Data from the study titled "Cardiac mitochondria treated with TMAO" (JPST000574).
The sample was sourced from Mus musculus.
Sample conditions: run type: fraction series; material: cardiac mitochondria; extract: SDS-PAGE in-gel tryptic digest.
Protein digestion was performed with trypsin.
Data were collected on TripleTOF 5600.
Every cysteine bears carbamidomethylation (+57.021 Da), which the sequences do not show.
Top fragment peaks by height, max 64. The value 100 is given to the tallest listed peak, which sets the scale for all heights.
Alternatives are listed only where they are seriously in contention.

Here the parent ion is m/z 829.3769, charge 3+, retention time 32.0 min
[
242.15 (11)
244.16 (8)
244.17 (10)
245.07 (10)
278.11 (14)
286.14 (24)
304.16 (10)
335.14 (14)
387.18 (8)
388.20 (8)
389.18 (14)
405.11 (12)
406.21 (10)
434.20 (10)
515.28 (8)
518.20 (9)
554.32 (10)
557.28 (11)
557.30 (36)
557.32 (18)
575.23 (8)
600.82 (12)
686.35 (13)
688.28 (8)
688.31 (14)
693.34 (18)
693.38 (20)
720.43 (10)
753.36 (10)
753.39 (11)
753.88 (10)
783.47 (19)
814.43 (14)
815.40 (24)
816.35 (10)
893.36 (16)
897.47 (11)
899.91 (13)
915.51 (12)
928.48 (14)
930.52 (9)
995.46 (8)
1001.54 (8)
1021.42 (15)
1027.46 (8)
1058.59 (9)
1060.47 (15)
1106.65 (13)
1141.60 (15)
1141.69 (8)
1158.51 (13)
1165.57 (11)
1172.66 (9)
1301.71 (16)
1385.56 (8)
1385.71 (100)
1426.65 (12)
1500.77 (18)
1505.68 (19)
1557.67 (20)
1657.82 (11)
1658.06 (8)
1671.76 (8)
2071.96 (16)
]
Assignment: VADECIQIMGGM(+15.99)GFM(+15.99)KEPGVER
Match probability: 98%
Mods: oxidation on M12 and oxidation on M15; Elemental formula: C103H168N28O35S4; Mass error: -0.8 ppm; Share of listed intensity explained: 26%; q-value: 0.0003; Protein: Very long-chain specific acyl-CoA dehydrogenase, mitochondrial (Acadvl, P50544); Neutral mass: 2485.109 Da; Stretches of unproven order: V1-A2, C5-I6, G10-M12, G13-M15, P18-V20, E21-R22
Fragment annotation: 304.16: y2, 557.30: y5, 686.35: y6, 814.43: y7, 1165.57: y10, 1426.65: y13, 1557.67: y14, 899.91: y16(2+), 2071.96: y18, 1158.51: y20(2+), 286.14: b3, 816.35: b7, 1060.47: b9, 897.47: y8-64, 1027.46: y18-18(2+), 405.11: internal DEC